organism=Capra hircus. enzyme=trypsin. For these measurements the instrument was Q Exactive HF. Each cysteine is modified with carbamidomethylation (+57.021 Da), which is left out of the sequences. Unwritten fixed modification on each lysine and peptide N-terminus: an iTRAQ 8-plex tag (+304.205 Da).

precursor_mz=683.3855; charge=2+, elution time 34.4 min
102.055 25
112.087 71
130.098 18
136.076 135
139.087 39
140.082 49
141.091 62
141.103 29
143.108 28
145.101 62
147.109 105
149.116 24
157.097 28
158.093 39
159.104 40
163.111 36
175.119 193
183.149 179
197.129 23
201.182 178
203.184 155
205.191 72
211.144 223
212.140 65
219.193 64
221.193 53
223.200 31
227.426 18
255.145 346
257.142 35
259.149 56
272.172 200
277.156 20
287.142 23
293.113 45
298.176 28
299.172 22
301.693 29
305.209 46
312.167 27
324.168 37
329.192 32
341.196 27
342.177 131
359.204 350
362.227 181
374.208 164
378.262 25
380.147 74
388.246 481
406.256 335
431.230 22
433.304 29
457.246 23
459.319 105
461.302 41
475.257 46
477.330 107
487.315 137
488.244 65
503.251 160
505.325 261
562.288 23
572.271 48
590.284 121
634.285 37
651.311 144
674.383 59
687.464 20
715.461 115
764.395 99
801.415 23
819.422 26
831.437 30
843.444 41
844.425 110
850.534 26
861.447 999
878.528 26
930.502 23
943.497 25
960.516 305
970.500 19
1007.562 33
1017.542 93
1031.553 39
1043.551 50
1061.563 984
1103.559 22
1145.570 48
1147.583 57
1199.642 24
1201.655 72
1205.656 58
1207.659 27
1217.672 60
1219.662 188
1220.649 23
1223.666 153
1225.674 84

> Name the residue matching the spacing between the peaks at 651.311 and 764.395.
The distance between the peaks is 113.084, which fits the residue mass of leucine or isoleucine (L/I), 113.084.

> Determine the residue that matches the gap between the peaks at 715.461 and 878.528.
With a residue mass of 163.063, tyrosine (Y) matches the gap of 163.067.

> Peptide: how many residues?
It has 9 residues.

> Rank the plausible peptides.
TVPLYESPR
Confidence in the match: firm
Other candidates: none

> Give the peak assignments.
y7 861.447, y3 359.204, y2-NH3 255.145, b1 406.256, y8 960.516, b2 505.325, internal PL 211.144, y2 272.172, y1 175.119, internal PL-CO 183.149, internal PLY 374.208, internal PLYE 503.251, y5 651.311, b2-H2O 487.315, immonium Y 136.076, y3-NH3 342.177, internal PLYES 590.284, b4 715.461, y7-NH3 844.425, a2 477.330, y6 764.395, internal YES 380.147, immonium R-NH3 112.087, y4 488.244, prec-H2O++ 674.383, internal YE 293.113, y7-H2O 843.444, y1-NH3 158.093, y5-NH3 634.285, b6 1007.562, y3-H2O 341.196, b5 878.528, a5 850.534, immonium E 102.055, a1 378.262, y8-NH3 943.497, internal VP 197.129, y7++ 431.230, internal LY 277.156